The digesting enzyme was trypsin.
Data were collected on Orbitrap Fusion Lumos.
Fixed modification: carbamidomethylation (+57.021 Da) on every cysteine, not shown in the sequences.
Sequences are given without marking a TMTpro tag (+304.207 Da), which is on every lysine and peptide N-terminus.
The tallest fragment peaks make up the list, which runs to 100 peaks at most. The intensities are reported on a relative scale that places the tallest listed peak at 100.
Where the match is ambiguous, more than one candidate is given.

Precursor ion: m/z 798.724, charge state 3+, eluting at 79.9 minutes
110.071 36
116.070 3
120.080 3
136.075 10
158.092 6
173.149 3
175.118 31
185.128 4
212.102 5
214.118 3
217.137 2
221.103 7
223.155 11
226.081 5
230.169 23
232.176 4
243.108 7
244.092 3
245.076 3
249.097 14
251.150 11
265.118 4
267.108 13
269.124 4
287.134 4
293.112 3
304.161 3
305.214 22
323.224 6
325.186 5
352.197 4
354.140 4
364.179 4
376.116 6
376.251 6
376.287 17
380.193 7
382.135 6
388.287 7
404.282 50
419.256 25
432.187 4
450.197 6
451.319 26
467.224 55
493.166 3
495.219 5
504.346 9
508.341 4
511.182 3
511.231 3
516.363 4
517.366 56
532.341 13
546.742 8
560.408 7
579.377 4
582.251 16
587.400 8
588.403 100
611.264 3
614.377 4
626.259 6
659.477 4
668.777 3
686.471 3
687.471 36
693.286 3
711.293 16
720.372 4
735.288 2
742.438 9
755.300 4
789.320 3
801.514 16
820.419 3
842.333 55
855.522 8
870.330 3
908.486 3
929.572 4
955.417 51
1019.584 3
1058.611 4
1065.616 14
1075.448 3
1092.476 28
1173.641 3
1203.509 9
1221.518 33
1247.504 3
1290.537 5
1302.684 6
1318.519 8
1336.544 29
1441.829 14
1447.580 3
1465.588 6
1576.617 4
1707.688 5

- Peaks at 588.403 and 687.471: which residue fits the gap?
  The observed gap, 99.068, agrees with the residue mass of valine (V), 99.068.

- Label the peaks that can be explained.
  175.118 y1
304.161 y2
467.224 y3
582.251 y4
711.293 y5
842.333 y6
955.417 y7
1092.476 y8
546.742 y8++
1221.518 y9
611.264 y9++
1336.544 y10
668.777 y10++
1465.588 y11
1707.688 y13
404.282 b1
517.366 b2
588.403 b3
687.471 b4
801.514 b5
929.572 b6
1058.611 b7
1173.641 b8
1302.684 b9
720.372 b10++
158.092 y1-NH3
287.134 y2-NH3
450.197 y3-NH3
693.286 y5-H2O
1075.448 y8-NH3
1203.509 y9-H2O
1447.580 y11-H2O
1576.617 y12-NH3
376.287 a1
560.408 a3
659.477 a4
185.128 int. LA
214.118 int. VN
223.155 int. HL-CO
243.108 int. NQ
245.076 int. EN[+0.9840]
249.097 int. EH-H2O
251.150 int. HL
265.118 int. YE-CO
267.108 int. EH
293.112 int. YE
376.116 int. MED
380.193 int. EHL
382.135 int. N[+0.9840]EH
495.219 int. N[+0.9840]EHL
511.231 int. EHLM
110.071 H immonium
136.075 Y immonium
305.214 whole tag

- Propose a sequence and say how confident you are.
  VLAVNQEN[+0.9840]EHLMEDYER
Confidence in the match: firm, 99%

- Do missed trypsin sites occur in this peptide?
  No.

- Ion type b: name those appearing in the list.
  b1, b2, b3, b4, b5, b6, b7, b8, b9 and b10.

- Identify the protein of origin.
  Alpha-actinin-4 (Actn4, P57780), residues 285 to 301.